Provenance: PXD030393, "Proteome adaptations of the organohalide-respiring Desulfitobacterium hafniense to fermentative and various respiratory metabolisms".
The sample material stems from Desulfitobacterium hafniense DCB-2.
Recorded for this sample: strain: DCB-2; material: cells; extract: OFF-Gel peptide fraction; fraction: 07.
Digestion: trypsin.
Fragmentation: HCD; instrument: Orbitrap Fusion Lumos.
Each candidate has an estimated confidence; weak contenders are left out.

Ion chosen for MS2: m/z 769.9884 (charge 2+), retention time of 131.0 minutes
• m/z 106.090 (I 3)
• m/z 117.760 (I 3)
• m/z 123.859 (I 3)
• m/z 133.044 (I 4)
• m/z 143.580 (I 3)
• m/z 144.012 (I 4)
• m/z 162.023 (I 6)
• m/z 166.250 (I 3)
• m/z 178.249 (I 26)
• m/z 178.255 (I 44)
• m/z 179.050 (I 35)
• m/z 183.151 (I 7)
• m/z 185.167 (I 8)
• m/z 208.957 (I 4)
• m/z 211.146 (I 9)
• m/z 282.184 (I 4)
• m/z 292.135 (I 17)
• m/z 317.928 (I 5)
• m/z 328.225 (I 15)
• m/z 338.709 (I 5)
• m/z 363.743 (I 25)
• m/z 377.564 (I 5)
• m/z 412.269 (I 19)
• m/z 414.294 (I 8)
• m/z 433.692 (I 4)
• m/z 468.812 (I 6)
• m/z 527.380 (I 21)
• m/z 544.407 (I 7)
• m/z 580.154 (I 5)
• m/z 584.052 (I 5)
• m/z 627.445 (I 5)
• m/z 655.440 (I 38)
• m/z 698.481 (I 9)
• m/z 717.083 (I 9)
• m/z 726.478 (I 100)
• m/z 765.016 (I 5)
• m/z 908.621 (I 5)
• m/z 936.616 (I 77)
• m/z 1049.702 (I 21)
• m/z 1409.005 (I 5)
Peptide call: [TMT6plex]-ALLQAPLIVVLC[Carbamidomethyl] 99%
Modifications: a TMT 6/10/11-plex tag on the N-terminus and carbamidomethylation on C12
Formula: C69[13C]4H128N15[15N]O17S
Monoisotopic mass: 1537.9469 Da
Mass error: +10.0 ppm
Backbone bonds with an ion: 8 of 11
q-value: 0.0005
From protein: Nitroreductase (Dhaf_0372, B8G1R6)
Location: 72-83
Species: Desulfitobacterium hafniense
Precursor neutral mass: 1537.962 Da
Termini: one end was not made by the enzyme
Residues whose order the peaks leave open: A1-L2, P6-L7
Annotation:
133.044  imm. C(cam)
179.050  y1
183.151  int. PL-28
211.146  int. PL
282.184  int. APL
292.135  y2
414.294  b2
527.380  b3
627.445  a4
655.440  b4
698.481  a5
726.478  b5
908.621  a7
936.616  b7
1049.702  b8